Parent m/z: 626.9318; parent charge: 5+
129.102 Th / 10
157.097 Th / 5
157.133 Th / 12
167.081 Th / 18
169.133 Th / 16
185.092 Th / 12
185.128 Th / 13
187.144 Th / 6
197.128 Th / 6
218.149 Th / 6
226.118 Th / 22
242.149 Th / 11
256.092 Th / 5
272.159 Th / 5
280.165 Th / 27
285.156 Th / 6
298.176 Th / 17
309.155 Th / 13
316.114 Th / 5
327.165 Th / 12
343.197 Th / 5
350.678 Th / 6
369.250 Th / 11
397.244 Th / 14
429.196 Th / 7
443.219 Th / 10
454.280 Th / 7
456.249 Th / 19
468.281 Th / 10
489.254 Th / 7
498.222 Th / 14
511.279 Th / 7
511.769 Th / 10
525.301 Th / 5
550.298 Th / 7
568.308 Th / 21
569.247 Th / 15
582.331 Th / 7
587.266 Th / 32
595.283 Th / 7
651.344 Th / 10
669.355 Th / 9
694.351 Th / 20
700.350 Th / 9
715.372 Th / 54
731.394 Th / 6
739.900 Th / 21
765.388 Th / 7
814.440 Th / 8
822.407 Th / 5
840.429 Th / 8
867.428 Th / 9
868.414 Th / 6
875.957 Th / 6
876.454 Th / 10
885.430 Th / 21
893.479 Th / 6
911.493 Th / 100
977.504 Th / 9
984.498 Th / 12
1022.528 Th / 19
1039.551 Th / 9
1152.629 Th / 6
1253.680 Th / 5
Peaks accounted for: y2 +AK (218.149) | y4 +HV (454.280) | y7 +SSS (715.372) | y8 +V (814.440) | y9 +P (911.493) | y9++ (456.249) | y10 +Q (1039.551) | y11 +L (1152.629) | y12 +T (1253.680) | y14++ +PQ (739.900) | y18++ (875.957) | b2 +LA (185.128) | b4 +ED (429.196) | b6 +SA (587.266) | b7 +L (700.350) | b9 +QG (885.430) | b10 +V (984.498) | y1-H2O (129.102) | y9-H2O (893.479) | y10-NH3 (1022.528) | y10-H2O++ (511.279) | y10-NH3++ (511.769) | y11-NH3++ (568.308) | y14-NH3++ (731.394) | b5-H2O (498.222) | a2 (157.133) | internal GV (157.097) | internal PS-H2O (167.081) | internal VP-CO (169.133) | internal PS (185.092) | internal VP (197.128) | internal PQ (226.118) | internal LQ (242.149) | internal SAL (272.159) | internal PSL-H2O (280.165) | internal QGV (285.156) | internal PSL (298.176) | internal PQT-H2O (309.155) | internal AED (316.114) | internal PQT (327.165) | internal QTL (343.197) | internal VPSL (397.244) | internal PSLVA (468.281) | internal PSLVAG (525.301) | internal PVSSSH (595.283) | y18++ M+1 (876.454)
Top candidate: LAEDSALQGVPSLVAGGSPQTLQPVSSSHVAK
How sure: very high, 99%
Theoretical neutral mass: 3129.6306 Da; Cleavages seen: 16 of 31; From protein: CLOCK-interacting pacemaker (CIPC, Q9C0C6); Order taken from the database: L1-A2, E3-D4, S5-A6, Q8-G9, P11-V14, A15-S18, P19-Q20, H29-V30, A31-K32

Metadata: Species of origin: Homo sapiens. Protease used: trypsin. Fragmentation type: HCD.